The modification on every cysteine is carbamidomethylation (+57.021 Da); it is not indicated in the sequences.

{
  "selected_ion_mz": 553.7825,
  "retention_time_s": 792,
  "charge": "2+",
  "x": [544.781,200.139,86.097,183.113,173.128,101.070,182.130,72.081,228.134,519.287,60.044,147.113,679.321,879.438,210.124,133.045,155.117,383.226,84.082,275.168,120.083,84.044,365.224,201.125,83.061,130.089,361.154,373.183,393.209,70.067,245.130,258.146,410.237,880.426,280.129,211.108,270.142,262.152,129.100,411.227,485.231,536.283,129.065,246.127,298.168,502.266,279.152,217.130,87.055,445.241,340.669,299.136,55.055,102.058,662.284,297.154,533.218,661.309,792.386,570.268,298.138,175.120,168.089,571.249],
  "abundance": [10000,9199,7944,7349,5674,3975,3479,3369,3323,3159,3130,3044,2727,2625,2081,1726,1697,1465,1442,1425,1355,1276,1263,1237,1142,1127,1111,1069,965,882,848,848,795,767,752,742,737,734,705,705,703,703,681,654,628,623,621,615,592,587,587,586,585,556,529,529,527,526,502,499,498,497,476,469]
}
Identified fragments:
* 60.04 = imm. S
* 70.07 = imm. P
* 72.08 = imm. V
* 84.04 = imm. Q-NH3
* 86.10 = imm. L/I
* 101.07 = a1
* 129.10 = y1-H2O
* 130.09 = y1-NH3
* 147.11 = y1
* 173.13 = SI-CO internal
* 183.11 = SI-H2O internal
* 200.14 = a2
* 201.13 = SI internal
* 210.12 = b2-H2O
* 211.11 = b2-NH3
* 228.13 = b2
* 245.13 = PF internal
* 258.15 = y2-NH3
* 275.17 = y2
* 297.15 = b3-H2O
* 298.14 = b3-NH3
* 361.15 = SIC internal
* 373.18 = PFQ internal
* 410.24 = b4-H2O
* 411.23 = b4-NH3
* 502.27 = y4-NH3
* 519.29 = y4
* 533.22 = CPFQ internal
* 544.78 = precursor-H2O++
* 570.27 = b5-H2O
* 571.25 = b5-NH3
* 679.32 = y5
* 879.44 = y7
Matches: {"QVSICPFQK": "very strong, 99%"}
Modifications: only the fixed ones
Molecular formula: C49H79N13O14S
Precursor error: -7.7 ppm
Intensity explained: 75%
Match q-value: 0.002
Precursor neutral mass: 1105.550 Da
Residues the ladder does not order: Q1-V2, S3-I4, P6-F7

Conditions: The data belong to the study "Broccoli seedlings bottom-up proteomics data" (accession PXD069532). The specimen is from Brassica oleracea var. italica. Enzyme used for proteolysis: trypsin. Instrument used: 6550 iFunnel Q-TOF LC/MS. Fragmentation used: HCD.